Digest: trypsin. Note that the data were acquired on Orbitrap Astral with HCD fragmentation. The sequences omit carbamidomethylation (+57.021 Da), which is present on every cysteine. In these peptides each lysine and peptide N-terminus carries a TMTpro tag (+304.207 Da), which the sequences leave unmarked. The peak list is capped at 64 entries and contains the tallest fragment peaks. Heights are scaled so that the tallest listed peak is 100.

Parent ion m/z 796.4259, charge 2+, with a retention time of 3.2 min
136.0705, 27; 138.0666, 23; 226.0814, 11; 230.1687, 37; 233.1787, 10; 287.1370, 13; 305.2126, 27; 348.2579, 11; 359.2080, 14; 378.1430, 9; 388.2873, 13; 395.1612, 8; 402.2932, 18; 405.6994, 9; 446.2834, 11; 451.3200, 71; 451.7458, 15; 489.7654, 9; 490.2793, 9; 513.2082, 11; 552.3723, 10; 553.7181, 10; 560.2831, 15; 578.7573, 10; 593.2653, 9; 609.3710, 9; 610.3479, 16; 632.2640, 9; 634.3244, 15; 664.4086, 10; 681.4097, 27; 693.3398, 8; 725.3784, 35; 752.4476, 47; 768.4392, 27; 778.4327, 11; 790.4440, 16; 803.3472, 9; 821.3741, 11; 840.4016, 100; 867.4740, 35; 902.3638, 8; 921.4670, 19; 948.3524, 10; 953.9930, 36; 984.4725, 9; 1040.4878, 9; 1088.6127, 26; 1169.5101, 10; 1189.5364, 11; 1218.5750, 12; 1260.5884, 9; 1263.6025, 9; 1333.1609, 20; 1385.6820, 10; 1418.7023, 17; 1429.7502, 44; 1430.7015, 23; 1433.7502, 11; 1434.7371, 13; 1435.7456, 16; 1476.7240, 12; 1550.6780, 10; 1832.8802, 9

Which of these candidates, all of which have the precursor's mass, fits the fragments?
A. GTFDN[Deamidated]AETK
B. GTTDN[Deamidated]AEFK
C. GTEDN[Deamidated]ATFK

Candidate A, GTFDN[Deamidated]AETK. In terms of matched b and y ions, the counts are 9 for A, 1 for B and 1 for C.

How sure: very strong, 99%
Explained peaks:
b5 840.4016
y1 451.3200
y4 752.4476
y5 867.4740
b4 725.3784
y3 681.4097
cleaved tag 305.2126
b3 610.3479
y2 552.3723
b7 1040.4878